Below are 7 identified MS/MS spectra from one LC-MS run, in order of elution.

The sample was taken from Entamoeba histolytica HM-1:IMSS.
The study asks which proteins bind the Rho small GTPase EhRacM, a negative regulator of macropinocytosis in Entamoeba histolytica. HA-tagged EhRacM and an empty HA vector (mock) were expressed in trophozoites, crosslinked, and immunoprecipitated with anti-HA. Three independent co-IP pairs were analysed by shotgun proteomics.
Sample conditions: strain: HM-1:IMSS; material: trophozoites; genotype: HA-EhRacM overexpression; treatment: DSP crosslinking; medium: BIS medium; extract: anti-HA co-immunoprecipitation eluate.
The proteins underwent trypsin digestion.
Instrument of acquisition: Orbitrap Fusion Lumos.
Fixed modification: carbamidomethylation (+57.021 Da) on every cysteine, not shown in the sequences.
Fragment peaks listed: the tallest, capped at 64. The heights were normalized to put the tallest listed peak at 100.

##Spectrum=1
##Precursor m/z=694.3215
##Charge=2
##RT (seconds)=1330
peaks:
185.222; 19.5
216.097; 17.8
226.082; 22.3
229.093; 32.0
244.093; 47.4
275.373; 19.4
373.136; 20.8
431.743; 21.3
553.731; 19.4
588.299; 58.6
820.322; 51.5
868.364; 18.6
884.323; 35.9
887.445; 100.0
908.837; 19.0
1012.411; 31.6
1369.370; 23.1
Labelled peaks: 216.097 a_2, 226.082 b_2-H2O, 244.093 b_2, 373.136 b_3, 588.299 y_5, 887.445 y_8
Sequence: NEEQPTTPSEQK [0.90]

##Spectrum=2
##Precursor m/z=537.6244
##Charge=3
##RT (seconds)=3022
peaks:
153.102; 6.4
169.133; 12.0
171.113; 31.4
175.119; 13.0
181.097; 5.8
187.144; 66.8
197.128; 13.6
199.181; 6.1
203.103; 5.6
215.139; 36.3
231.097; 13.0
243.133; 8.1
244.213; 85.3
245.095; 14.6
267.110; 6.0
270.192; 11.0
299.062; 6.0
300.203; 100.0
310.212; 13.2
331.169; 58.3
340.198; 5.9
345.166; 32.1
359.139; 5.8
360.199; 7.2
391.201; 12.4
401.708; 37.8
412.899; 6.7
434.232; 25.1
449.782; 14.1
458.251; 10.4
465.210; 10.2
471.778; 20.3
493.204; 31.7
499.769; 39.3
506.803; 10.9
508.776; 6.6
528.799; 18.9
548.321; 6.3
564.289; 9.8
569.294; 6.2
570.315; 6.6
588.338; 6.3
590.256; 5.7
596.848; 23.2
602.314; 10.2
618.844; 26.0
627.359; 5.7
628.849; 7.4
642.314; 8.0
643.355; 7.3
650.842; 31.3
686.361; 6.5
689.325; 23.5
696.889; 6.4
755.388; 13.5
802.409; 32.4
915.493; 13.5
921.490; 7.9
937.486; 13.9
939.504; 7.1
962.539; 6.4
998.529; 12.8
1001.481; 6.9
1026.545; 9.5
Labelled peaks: 187.144 a_2, 197.128 b_2-H2O, 215.139 b_2, 310.212 b_3-H2O, 391.201 y_3, 569.294 y_10-NH3++, 602.314 b_11-NH3++, 642.314 y_5, 650.842 b_12-NH3++, 755.388 y_6, 939.504 y_8, 962.539 y_9-CH4SO, 1026.545 y_9
Sequence: TLIEQSAILNHPM[Oxidation]K [0.90]

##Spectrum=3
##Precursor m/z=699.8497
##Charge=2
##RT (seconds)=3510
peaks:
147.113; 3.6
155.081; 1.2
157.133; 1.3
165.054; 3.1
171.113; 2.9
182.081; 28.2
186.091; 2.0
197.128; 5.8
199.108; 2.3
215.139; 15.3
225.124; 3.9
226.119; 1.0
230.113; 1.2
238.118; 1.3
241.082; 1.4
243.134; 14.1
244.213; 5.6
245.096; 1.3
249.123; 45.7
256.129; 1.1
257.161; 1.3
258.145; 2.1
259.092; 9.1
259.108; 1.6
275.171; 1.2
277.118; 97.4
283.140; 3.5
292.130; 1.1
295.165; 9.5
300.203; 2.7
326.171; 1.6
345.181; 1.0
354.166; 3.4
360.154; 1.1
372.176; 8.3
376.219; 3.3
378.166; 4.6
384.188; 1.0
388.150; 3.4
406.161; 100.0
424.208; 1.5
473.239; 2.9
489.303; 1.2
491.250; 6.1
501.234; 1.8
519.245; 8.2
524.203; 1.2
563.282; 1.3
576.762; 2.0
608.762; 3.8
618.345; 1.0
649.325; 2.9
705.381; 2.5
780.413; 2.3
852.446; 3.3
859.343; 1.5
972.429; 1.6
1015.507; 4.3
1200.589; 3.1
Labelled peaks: 147.113 y_1, 171.113 a_2, 199.108 b_2, 238.118 b_3-H2O, 256.129 b_3, 257.161 y_2-H2O, 258.145 y_2-NH3, 275.171 y_2, 376.219 y_3, 384.188 b_4, 489.303 y_4, 563.282 y_9-H2O++, 618.345 y_5, 649.325 y_11++, 705.381 y_6, 852.446 y_7, 1015.507 y_8, 1200.589 y_10
Sequence: TPGQYFSEITQK [0.90]

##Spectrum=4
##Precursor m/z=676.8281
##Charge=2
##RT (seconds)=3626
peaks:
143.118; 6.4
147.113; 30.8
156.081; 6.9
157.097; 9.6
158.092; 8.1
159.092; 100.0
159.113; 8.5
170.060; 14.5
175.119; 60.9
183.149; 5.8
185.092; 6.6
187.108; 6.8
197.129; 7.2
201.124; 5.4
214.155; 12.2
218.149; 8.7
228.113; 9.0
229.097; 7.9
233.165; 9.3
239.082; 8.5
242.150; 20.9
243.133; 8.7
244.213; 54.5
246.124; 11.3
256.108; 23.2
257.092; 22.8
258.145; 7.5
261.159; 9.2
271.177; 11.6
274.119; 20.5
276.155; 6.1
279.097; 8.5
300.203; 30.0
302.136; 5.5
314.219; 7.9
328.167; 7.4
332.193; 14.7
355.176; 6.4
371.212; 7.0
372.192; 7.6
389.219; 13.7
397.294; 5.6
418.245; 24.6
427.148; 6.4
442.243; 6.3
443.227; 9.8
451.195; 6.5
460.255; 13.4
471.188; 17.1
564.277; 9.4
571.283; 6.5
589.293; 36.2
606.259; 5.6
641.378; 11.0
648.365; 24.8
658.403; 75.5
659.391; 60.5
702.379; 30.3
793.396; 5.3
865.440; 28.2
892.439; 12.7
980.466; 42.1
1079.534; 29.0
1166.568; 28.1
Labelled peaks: 147.113 y_1, 159.092 immonium W, 201.124 y_2-NH3, 218.149 y_2, 246.124 a_2, 256.108 b_2-H2O, 274.119 b_2, 302.136 internal-SVD, 332.193 y_3, 355.176 b_3-H2O, 442.243 y_4-H2O, 443.227 y_4-NH3, 460.255 y_4, 571.283 y_5-H2O, 589.293 y_5, 702.379 y_6, 865.440 y_7, 980.466 y_8, 1079.534 y_9, 1166.568 y_10
Sequence: WSVDYIEQNAK [0.99]

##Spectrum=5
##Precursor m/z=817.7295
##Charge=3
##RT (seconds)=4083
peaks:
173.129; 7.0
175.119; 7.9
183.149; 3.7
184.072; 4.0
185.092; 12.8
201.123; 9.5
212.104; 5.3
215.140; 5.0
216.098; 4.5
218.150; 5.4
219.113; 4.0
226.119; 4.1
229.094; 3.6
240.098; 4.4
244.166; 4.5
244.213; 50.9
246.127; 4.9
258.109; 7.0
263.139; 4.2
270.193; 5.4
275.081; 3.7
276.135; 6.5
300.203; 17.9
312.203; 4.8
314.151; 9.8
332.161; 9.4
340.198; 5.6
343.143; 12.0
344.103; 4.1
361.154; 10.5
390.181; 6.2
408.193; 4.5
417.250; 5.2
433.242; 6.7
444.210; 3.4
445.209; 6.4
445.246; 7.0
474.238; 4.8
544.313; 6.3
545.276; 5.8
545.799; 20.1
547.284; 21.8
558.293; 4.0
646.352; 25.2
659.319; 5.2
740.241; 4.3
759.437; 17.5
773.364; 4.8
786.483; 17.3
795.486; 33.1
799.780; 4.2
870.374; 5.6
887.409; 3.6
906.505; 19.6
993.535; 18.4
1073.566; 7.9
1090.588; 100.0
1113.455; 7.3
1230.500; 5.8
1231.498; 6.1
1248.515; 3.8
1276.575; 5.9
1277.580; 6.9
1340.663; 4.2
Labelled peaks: 173.129 a_2, 185.092 internal-PS, 201.123 b_2, 216.098 internal-SQ, 218.150 y_2, 229.094 internal-NN, 275.081 internal-NC, 314.151 internal-PSF-H2O, 332.161 internal-PSF, 343.143 b_3-H2O, 361.154 b_3, 433.242 y_4, 445.246 y_8-NH3++, 474.238 b_4, 544.313 internal-PSFLV, 545.276 b_5, 545.799 y_10++, 547.284 y_5, 646.352 y_6, 659.319 b_6, 759.437 y_7, 773.364 b_7, 870.374 b_8-NH3, 887.409 b_8, 906.505 y_8, 993.535 y_9, 1073.566 y_10-NH3, 1090.588 y_10, 1230.500 b_12-H2O, 1231.498 b_12-H2O isotope, 1248.515 b_12
Sequence: VTCIANNNCGGSLPSFLVNSQAK [0.99]

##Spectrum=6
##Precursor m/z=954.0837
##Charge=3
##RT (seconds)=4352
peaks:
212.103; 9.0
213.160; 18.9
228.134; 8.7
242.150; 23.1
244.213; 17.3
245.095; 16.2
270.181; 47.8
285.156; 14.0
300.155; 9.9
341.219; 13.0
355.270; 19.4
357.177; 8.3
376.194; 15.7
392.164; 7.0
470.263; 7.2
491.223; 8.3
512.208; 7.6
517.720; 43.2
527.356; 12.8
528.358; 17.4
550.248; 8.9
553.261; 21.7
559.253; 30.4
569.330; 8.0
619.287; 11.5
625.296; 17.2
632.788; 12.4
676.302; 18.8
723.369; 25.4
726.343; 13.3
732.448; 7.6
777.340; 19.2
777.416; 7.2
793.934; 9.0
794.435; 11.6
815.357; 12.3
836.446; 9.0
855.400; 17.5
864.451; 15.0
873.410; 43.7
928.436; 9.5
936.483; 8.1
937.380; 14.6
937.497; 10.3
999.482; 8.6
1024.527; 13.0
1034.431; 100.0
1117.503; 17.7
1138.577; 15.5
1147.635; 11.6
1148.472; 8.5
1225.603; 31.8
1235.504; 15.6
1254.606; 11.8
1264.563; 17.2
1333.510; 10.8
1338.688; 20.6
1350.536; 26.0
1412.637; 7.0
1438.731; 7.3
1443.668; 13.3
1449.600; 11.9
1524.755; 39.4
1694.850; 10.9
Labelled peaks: 212.103 internal-NP, 245.095 internal-PM[Oxidation], 376.194 y_3, 392.164 internal-FPM[Oxidation], 491.223 y_4, 512.208 b_5, 517.720 y_9++, 550.248 b_10-H2O++, 559.253 b_10++, 619.287 y_5, 625.296 b_6, 632.788 b_11++, 676.302 y_6, 726.343 b_7, 777.340 y_7, 855.400 b_8-H2O, 873.410 b_8, 937.380 y_8, 1034.431 y_9, 1117.503 b_10, 1148.472 y_10, 1235.504 y_11, 1264.563 b_11, 1333.510 y_12-NH3, 1350.536 y_12, 1449.600 y_13
Sequence: TGSEHITFPM[Oxidation]FFVDSNPCTGQDNSR [0.99]
Likely also present: NAVNNTVSGFAQNVSDEIAIQNNM[Oxidation]HR [z=3] - 285.156 b_3, 815.357 y_6, 928.436 y_7, 999.482 y_8, 1443.668 y_12

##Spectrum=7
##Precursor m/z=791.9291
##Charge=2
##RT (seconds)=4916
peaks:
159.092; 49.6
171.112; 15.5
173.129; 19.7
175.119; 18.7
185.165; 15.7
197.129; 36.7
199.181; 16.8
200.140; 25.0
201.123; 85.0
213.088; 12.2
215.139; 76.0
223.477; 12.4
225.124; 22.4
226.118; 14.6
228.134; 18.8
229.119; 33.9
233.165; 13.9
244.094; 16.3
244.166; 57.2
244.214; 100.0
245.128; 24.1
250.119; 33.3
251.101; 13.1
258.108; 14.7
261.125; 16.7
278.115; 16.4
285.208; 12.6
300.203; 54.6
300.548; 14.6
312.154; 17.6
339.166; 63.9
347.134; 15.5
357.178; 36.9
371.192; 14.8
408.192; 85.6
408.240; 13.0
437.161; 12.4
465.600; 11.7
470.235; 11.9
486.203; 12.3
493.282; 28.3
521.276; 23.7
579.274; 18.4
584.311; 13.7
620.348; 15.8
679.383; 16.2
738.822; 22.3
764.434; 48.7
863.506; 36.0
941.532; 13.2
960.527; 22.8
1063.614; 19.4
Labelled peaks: 215.139 a_2, 225.124 b_2-H2O, 244.166 y_2, 339.166 b_3-H2O, 357.178 b_3, 408.192 internal-PFY, 521.276 internal-PFYI, 764.434 y_6, 863.506 y_7, 1063.614 y_9
Sequence: EINYSIVPFYIPK [0.90]